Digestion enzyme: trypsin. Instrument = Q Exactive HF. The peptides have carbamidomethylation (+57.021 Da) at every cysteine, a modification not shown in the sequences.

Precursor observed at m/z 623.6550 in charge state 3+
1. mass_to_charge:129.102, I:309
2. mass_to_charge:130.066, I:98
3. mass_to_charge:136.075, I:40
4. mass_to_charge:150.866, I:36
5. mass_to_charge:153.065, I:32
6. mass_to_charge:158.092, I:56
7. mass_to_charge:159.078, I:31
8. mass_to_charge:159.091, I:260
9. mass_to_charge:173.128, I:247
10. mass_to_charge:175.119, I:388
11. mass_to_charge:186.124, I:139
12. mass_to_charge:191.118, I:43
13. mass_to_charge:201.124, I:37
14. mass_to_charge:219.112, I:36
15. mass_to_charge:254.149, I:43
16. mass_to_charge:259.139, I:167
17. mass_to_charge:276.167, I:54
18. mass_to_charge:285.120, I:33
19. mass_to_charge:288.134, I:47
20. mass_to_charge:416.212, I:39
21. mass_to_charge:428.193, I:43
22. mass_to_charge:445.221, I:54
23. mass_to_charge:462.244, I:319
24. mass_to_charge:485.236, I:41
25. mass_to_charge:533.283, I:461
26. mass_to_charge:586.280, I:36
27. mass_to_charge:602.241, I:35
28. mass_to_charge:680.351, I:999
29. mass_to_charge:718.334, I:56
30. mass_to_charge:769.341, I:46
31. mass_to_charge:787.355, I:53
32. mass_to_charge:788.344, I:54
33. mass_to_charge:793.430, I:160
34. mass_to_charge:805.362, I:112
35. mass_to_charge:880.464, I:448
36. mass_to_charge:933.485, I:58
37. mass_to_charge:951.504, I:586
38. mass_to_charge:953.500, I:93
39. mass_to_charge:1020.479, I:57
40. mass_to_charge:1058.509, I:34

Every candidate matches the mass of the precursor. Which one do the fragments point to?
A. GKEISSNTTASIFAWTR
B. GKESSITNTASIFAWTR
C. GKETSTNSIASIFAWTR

Answer: C (GKETSTNSIASIFAWTR). For the b and y ions, the match counts are 9 for A, 9 for B and 12 for C.

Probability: 99%
Annotation:
175.119 → y1
276.167 → y2
462.244 → y3
533.283 → y4
680.351 → y5
793.430 → y6
880.464 → y7
951.504 → y8
186.124 → b2
416.212 → b4
718.334 → b7
805.362 → b8
158.092 → y1-NH3
259.139 → y2-NH3
445.221 → y3-NH3
933.485 → y8-H2O
485.236 → b5-H2O
586.280 → b6-H2O
787.355 → b8-H2O
788.344 → b8-NH3
1058.509 → b11-H2O
173.128 → internal SI-CO
191.118 → internal FA-CO
201.124 → internal SI
219.112 → internal FA
288.134 → internal WT
159.091 → imm. W